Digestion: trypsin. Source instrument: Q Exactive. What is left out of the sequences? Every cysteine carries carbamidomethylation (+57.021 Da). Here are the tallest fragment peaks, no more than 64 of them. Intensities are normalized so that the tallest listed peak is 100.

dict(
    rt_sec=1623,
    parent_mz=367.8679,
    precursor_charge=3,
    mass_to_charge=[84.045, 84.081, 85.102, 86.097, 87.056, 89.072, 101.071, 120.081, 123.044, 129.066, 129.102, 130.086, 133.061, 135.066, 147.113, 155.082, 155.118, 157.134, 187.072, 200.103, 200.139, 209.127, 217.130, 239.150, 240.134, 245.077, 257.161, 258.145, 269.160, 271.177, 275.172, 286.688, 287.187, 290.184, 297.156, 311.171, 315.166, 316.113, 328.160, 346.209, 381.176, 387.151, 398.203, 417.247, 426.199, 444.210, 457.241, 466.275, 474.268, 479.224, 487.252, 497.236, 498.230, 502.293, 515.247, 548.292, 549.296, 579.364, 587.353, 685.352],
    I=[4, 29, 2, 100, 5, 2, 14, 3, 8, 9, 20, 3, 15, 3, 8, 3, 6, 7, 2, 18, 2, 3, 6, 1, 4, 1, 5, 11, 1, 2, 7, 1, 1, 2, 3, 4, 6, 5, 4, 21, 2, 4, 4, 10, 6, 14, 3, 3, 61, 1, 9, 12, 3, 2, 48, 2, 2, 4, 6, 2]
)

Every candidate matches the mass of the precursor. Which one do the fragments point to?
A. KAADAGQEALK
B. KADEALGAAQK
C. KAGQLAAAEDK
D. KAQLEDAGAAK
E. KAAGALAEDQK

Option B.

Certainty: almost certain
Peak identities: {"86.097": "immonium L/I", "474.268": "y5", "515.247": "b5", "84.081": "immonium K-17", "346.209": "y3", "129.102": "y1-18", "200.103": "int. AQ", "444.210": "b4", "101.071": "immonium Q", "497.236": "b5-18", "258.145": "y2-17", "417.247": "y4", "487.252": "y10^2+", "129.066": "int. GA", "147.113": "y1", "275.172": "y2", "587.353": "y6", "315.166": "b3", "426.199": "b4-18", "316.113": "int. ADE", "257.161": "y2-18", "84.045": "immonium E-18", "328.160": "int. GAAQ", "387.151": "int. ADEA", "297.156": "b3-18", "130.086": "y1-17", "457.241": "y5-17", "209.127": "y4^2+", "200.139": "b2", "187.072": "int. AD", "685.352": "b7", "245.077": "int. DE"}